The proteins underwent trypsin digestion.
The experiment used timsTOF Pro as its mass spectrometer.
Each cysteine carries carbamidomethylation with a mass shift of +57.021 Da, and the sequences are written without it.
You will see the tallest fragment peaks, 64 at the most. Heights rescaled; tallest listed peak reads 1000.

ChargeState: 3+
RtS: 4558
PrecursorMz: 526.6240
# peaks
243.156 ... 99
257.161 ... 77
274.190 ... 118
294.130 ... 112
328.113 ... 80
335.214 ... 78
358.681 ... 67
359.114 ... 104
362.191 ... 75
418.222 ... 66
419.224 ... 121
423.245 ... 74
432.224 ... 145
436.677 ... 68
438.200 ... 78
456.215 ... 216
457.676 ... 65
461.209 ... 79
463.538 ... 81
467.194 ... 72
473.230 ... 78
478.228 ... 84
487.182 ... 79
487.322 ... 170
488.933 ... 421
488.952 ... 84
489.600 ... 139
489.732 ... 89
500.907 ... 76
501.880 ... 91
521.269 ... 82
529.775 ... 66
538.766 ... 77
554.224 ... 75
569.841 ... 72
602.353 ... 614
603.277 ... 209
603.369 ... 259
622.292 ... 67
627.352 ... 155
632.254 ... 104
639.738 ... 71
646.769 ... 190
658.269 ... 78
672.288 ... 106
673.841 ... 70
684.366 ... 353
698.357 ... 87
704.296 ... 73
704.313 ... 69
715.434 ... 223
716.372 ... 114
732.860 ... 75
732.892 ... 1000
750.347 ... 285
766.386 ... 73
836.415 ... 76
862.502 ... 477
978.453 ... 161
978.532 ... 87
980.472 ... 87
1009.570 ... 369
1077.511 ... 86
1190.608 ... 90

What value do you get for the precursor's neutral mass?
Evaluating 3 × (m/z − 1.00728) gives 1576.850 Da.

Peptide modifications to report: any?
No reportable modification.

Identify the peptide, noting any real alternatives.
1. LPDDKFFIDVLQK (confidence 0.99)

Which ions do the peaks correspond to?
257.16 -> y2-H2O; 328.11 -> int. PDD; 358.68 -> b6++; 423.25 -> y7-NH3++; 432.22 -> b7++; 487.32 -> y4; 602.35 -> y5; 603.28 -> int. PDDKF; 684.37 -> y11++; 698.36 -> b6-H2O; 715.43 -> y6; 716.37 -> b6; 732.89 -> y12++; 750.35 -> int. PDDKFF; 862.50 -> y7; 1009.57 -> y8; 1190.61 -> b10

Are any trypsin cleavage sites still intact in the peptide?
1 altogether: after K5.

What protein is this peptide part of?
SH3 domain-containing protein (EDS130_LOCUS1060, A0A813N4W5, Adineta ricciae), residues 324 to 336.

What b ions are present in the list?
b6, b7 and b10.